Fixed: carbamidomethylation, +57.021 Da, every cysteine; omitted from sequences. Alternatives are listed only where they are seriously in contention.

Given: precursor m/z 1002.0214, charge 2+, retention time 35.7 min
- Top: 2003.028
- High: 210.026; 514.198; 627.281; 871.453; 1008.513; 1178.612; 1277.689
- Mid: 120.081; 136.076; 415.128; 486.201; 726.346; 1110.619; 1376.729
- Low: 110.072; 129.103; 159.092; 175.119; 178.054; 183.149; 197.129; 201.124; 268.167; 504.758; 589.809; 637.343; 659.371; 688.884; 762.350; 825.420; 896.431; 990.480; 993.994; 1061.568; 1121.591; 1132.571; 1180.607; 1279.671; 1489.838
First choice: [Gln->pyro-Glu]-QMGDVLVVGIHPDEEIIR
Probability correct: 99%
Modifications: cyclisation to pyroglutamate on the N-terminus; Molecular formula: C88H143N23O28S; Calculated monoisotopic mass: 2002.0194 Da; Neutral mass: 2002.028 Da
Fragment ions: y1 (175.12); y5 (659.37); y7 (871.45); y8 (1008.51); y9 (1121.59); y10 (1178.61); y10²⁺ (589.81); y11 (1277.69); y12²⁺ (688.88); y13 (1489.84); b4 (415.13); b5 (514.20); b6 (627.28); b7 (726.35); b8 (825.42); b11 (1132.57); a5 (486.20); p (2003.03); H immonium (110.07)

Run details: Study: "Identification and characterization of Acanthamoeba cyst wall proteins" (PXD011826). Taxonomy: Acanthamoeba castellanii str. Neff. Sample conditions: strain: Neff; material: purified mature cyst walls. The sample was digested using trypsin.